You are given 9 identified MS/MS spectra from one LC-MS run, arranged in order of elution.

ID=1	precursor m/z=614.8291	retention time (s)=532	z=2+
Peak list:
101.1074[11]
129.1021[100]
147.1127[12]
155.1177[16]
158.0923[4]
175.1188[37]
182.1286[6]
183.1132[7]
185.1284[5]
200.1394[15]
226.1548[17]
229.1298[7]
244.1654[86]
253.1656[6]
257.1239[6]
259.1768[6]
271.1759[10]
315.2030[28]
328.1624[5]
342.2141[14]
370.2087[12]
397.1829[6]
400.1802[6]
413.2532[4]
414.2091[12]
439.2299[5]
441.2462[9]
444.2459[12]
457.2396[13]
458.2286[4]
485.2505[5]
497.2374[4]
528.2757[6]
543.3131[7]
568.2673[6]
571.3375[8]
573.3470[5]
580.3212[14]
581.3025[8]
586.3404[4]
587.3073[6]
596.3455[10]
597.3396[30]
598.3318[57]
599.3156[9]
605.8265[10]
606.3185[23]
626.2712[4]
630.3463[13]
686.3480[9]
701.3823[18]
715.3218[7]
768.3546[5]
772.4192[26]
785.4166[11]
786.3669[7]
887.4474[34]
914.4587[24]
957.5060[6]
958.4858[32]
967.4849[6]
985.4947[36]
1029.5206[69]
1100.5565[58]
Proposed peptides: {"KAAADAASVEAPK": "99%"}
Monoisotopic mass: 1227.6459 Da
Error: -1.8 ppm
Matched intensity: 71%
Annotated peaks: 129.1021 y1-H2O, 244.1654 y2, 1029.5206 y11, 1100.5565 y12, 985.4947 b11, 887.4474 y9, 958.4858 y10, 315.2030 y3, 772.4192 y8, 914.4587 b10, 606.3185 prec-NH3++, 701.3823 y7, 226.1548 y2-H2O, 200.1394 b2, 342.2141 b4, 457.2396 b5, 630.3463 y6, 444.2459 y4, 147.1127 y1, 101.1074 a1, 785.4166 b9, 605.8265 prec-H2O++, 271.1759 b3, 686.3480 b8, 599.3156 b7, 581.3025 b7-H2O, 183.1132 b2-NH3, 543.3131 y5, 182.1286 b2-H2O, 528.2757 b6, 253.1656 b3-H2O, 957.5060 a11, 967.4849 b11-H2O, 439.2299 b5-H2O

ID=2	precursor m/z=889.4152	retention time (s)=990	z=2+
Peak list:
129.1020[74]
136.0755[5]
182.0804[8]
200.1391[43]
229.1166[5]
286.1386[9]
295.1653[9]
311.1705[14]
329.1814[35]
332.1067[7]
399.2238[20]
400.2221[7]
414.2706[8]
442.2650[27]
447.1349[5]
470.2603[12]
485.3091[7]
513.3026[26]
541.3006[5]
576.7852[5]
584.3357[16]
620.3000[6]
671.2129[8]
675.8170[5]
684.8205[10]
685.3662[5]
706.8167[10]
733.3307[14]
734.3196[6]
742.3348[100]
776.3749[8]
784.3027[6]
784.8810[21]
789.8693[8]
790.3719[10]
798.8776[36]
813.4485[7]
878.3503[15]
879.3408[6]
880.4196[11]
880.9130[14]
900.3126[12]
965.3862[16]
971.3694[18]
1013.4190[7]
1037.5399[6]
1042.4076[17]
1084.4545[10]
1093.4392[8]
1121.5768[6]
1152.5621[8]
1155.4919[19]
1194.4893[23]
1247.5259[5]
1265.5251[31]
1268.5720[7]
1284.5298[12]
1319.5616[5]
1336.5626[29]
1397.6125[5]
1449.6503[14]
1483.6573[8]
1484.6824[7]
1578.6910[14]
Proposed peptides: {"AKELAATQSHDSEDLY": "99%"}
Monoisotopic mass: 1776.8166 Da
Error: -0.4 ppm
Matched intensity: 63%
Annotated peaks: 742.3348 b14++, 200.1391 b2, 798.8776 b15++, 329.1814 b3, 1265.5251 y11, 1336.5626 y12, 442.2650 b4, 513.3026 b5, 1194.4893 y10, 965.3862 y8, 584.3357 b6, 878.3503 y7, 733.3307 b14-H2O++, 1449.6503 y13, 1578.6910 y14, 311.1705 b3-H2O, 790.3719 b15-H2O++ 13C, 684.8205 b13++, 295.1653 y2, 1483.6573 b14, 182.0804 y1, 414.2706 a4, 1152.5621 b11, 789.8693 b15-H2O++, 1093.4392 y9, 485.3091 a5, 332.1067 internal DSE, 813.4485 b8, 620.3000 b12++, 1037.5399 b10, 447.1349 internal DSED, 675.8170 b13-H2O++, 1247.5259 y11-H2O, 229.1166 internal DL, 576.7852 b11++, 136.0755 imm(Y)

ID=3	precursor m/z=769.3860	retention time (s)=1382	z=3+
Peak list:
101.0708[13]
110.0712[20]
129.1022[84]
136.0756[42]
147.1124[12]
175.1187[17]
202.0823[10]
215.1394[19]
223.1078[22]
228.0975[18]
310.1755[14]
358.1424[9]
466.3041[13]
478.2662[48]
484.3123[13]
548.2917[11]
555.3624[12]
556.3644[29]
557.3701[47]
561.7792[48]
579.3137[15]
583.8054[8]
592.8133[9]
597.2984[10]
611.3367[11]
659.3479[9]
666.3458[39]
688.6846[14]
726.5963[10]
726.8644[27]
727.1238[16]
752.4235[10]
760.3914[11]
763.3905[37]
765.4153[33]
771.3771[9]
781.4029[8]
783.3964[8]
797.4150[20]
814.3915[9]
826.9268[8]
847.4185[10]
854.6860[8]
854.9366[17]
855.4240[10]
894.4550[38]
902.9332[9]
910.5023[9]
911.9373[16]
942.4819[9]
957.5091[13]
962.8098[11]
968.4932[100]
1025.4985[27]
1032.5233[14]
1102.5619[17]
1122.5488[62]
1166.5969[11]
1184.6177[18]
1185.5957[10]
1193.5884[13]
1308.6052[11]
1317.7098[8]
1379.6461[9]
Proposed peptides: {"ELKLEEGKADAPMEVSTPAYK": "90%"}
Monoisotopic mass: 2305.1512 Da
Error: -6.5 ppm
Matched intensity: 58%
Annotated peaks: 129.1022 y1-H2O, 1122.5488 y10, 561.7792 y10++, 478.2662 y4, 136.0756 imm(Y), 666.3458 y6, 894.4550 y8, 763.3905 prec-H2O+++, 765.4153 y7, 1025.4985 y9, 215.1394 a2, 1184.6177 b11, 911.9373 y17++, 579.3137 y5, 1032.5233 y19++, 310.1755 y2, 688.6846 y19+++, 484.3123 b4, 466.3041 b4-H2O, 1193.5884 y11, 147.1124 y1, 1166.5969 b11-H2O, 1308.6052 y12, 548.2917 b10-H2O++, 855.4240 b16-H2O++, 847.4185 y16++, 597.2984 y11++, 902.9332 y17-H2O++, 771.3771 b14++, 358.1424 internal PME, 592.8133 b11++, 1379.6461 y13, 781.4029 b7-H2O, 583.8054 b11-H2O++

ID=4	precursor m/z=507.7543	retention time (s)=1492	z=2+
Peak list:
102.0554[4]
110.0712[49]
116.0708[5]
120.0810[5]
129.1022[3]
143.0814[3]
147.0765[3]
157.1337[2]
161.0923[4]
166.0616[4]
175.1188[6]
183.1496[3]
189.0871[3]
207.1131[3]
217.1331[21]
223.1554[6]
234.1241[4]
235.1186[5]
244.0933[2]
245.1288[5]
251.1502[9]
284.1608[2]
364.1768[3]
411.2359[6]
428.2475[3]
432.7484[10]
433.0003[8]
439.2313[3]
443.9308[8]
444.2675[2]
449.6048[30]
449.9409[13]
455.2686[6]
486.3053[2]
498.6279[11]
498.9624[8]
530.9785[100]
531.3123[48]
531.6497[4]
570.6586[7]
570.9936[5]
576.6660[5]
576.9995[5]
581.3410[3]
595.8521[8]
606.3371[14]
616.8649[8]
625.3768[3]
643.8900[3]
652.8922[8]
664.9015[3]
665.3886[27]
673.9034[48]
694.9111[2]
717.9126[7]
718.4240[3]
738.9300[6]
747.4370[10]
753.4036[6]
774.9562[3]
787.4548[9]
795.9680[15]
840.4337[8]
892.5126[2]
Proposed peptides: {"SSSFGQVFR": "90%"}
Monoisotopic mass: 1013.4930 Da
Error: +1.0 ppm
Matched intensity: 7%
Annotated peaks: 606.3371 y5, 840.4337 y7, 753.4036 y6, 175.1188 y1, 120.0810 imm(F), 147.0765 a2, 244.0933 b3-H2O

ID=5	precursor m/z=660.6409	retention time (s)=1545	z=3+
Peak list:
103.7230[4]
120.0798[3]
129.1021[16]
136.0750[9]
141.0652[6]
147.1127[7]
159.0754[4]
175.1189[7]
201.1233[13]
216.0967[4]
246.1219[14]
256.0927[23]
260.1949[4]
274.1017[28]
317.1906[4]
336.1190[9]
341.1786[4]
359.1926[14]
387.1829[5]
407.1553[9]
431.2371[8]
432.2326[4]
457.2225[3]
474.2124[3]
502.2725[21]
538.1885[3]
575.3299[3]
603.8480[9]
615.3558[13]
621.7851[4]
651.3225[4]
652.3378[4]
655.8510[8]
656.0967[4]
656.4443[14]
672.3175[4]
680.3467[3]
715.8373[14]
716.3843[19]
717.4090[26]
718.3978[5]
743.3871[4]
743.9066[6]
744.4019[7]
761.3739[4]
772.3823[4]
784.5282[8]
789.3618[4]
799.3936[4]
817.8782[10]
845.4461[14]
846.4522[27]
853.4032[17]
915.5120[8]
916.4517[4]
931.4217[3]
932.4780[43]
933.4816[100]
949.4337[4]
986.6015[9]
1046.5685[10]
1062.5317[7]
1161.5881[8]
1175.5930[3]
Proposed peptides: {"[-17.0265]-QYAGFSTAEESNAFYRR": "90%"}
Monoisotopic mass: 1978.8810 Da
Error: +10.0 ppm
Matched intensity: 11%
Annotated peaks: 853.4032 y15++, 715.8373 y12++, 817.8782 y14++, 136.0750 imm(Y), 175.1189 y1, 789.3618 y13++, 672.3175 y11++, 621.7851 y10++, 120.0798 imm(F)
Likely interfering peptide: DGYAMKPVSILK, 2+, precursor 661.37. Ions: 147.1127 y1, 260.1949 y2, 336.1190 b3, 407.1553 b4, 784.5282 y7, 986.6015 y9, 1062.5317 b10

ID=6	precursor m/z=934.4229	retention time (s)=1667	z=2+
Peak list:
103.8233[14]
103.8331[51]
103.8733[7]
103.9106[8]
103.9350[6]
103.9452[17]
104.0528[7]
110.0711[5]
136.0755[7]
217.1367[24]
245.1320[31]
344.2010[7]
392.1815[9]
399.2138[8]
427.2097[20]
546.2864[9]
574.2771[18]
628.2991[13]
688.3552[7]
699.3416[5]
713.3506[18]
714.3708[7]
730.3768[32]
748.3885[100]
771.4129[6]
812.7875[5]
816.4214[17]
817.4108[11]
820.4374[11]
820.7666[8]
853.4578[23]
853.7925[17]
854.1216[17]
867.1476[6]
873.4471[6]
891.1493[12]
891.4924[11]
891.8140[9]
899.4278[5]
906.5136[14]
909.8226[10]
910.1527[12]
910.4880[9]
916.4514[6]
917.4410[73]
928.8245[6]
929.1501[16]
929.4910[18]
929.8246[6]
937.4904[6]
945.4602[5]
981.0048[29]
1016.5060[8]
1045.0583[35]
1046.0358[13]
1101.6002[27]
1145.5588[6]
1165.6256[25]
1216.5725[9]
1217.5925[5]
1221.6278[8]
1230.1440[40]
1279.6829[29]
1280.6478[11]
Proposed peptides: {"YLDMEAEAEPISTDAGR": "90%"}
Monoisotopic mass: 1866.8306 Da
Error: +0.4 ppm
Matched intensity: 7%
Annotated peaks: 816.4214 y8, 392.1815 b3, 1216.5725 y12, 1016.5060 y10, 136.0755 imm(Y), 104.0528 imm(M), 1145.5588 y11, 945.4602 y9

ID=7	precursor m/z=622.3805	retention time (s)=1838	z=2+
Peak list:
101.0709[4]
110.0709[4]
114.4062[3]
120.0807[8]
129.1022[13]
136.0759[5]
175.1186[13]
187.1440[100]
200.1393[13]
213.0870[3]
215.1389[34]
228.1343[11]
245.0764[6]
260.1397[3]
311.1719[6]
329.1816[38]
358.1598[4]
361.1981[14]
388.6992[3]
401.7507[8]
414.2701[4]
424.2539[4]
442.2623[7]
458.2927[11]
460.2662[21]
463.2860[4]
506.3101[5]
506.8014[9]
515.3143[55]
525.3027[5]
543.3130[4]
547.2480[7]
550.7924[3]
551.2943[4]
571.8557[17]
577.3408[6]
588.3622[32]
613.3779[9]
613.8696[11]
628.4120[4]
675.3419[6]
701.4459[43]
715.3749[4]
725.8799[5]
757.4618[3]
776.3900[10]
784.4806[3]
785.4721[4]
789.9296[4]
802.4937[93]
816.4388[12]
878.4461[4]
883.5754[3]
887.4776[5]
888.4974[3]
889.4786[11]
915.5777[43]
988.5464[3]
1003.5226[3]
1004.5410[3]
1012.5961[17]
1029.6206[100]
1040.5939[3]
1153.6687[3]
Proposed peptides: {"TLNLTLKVWR": "99%"}
Monoisotopic mass: 1242.7448 Da
Error: +1.3 ppm
Matched intensity: 81%
Annotated peaks: 187.1440 a2, 1029.6206 y8, 802.4937 y6, 515.3143 y8++, 915.5777 y7, 701.4459 y5, 329.1816 b3, 215.1389 b2, 588.3622 y4, 460.2662 y3, 571.8557 y9++, 1012.5961 y8-NH3, 361.1981 y2, 175.1186 y1, 200.1393 internal LN-CO, 613.8696 prec-NH3++, 228.1343 internal LN, 458.2927 y7++, 613.3779 prec-H2O++, 506.8014 y8-NH3++, 401.7507 y6++, 442.2623 b4, 311.1719 b3-H2O, 506.3101 y8-H2O++, 525.3027 b5-H2O, 414.2701 a4, 543.3130 b5, 424.2539 b4-H2O, 785.4721 y6-NH3
Likely interfering peptide: AAPDMELAGIVR, 2+, precursor 621.83. Ions: 628.4120 y6, 757.4618 y7, 888.4974 y8, 1003.5226 y9

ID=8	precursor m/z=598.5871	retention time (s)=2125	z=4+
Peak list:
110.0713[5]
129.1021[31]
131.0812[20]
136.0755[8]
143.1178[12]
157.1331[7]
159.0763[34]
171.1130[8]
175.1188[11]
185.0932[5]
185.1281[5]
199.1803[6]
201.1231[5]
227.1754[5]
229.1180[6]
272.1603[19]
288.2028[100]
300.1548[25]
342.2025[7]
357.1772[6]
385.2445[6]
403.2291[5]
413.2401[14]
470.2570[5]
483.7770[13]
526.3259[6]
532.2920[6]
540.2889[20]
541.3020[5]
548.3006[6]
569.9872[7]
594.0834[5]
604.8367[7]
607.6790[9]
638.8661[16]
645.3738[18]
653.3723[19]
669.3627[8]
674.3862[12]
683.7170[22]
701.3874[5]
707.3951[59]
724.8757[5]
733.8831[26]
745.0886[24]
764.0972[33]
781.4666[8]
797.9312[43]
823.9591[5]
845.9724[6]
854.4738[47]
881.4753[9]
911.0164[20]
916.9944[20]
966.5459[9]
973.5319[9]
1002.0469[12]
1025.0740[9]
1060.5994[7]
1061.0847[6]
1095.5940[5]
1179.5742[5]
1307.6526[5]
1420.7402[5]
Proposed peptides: {"TGLADLIIKEELEGQKIHDIR": "99%"}
Monoisotopic mass: 2390.3169 Da
Error: +1.0 ppm
Matched intensity: 79%
Annotated peaks: 288.2028 y2, 707.3951 y18+++, 854.4738 y14++, 797.9312 y13++, 159.0763 b2, 764.0972 y20+++, 733.8831 y12++, 300.1548 internal LAD, 745.0886 y19+++, 683.7170 y17+++, 540.2889 y4, 911.0164 y15++, 131.0812 a2, 272.1603 b3, 653.3723 y5, 645.3738 y16+++, 413.2401 internal LADL, 483.7770 y8++, 143.1178 internal GL-CO, 175.1188 y1, 1025.0740 y17++, 966.5459 y8, 607.6790 y15+++, 669.3627 y11++, 781.4666 y6, 171.1130 internal GL, 569.9872 y14+++, 157.1331 internal LA-CO, 342.2025 internal DLI, 604.8367 y10++, 548.3006 y9++, 199.1803 internal LI-CO, 532.2920 y13+++, 357.1772 internal GLAD, 229.1180 internal DL, 185.1281 internal LA, 1095.5940 y9, 403.2291 y3, 594.0834 prec-H2O++++, 110.0713 imm(H), 201.1231 internal DL-CO, 724.8757 y12-H2O++, 227.1754 internal LI

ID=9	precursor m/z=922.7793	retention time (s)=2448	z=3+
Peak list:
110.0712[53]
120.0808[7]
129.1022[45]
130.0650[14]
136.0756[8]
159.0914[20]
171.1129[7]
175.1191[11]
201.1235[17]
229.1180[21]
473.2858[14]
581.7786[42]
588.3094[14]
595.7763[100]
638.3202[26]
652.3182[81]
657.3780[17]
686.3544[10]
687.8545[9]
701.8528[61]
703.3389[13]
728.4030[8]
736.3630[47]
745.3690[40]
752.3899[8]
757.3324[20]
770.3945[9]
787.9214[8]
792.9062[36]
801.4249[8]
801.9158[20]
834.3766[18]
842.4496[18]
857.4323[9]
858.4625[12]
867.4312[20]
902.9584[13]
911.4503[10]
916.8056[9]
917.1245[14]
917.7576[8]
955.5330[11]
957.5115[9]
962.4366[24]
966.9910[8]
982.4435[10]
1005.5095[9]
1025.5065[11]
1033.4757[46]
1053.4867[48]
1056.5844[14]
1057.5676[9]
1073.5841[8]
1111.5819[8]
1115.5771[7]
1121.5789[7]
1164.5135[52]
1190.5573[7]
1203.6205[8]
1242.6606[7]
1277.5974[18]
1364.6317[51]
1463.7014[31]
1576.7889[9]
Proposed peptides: {"GNRENWPGAAHLVSIMAQMDDNIAR": "99%"}
Monoisotopic mass: 2765.3126 Da
Error: +1.3 ppm
Matched intensity: 68%
Annotated peaks: 595.7763 b11++, 652.3182 b12++, 701.8528 b13++, 110.0712 imm(H), 1164.5135 y10, 1364.6317 y12, 1053.4867 b10, 736.3630 b14-H2O++, 1033.4757 y9, 745.3690 b14++, 792.9062 b15-H2O++, 1463.7014 y13, 962.4366 y8, 801.9158 b15++, 867.4312 b16++, 159.0914 imm(W), 757.3324 b6, 1277.5974 y11, 834.3766 y7, 201.1235 internal SI, 588.3094 y5, 473.2858 y4, 902.9584 b17++, 703.3389 y6, 175.1191 y1, 982.4435 b9, 1576.7889 y14, 857.4323 y15++, 1005.5095 y19++, 1190.5573 b11

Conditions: Sample species: Akkermansia muciniphila ATCC BAA-835. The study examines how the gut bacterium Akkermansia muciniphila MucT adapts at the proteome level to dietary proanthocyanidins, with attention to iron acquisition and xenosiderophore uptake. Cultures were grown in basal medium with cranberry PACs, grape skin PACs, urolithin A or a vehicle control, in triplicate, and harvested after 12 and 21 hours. The digestion used trypsin. MS/MS on Orbitrap Exploris 480, fragmentation by HCD.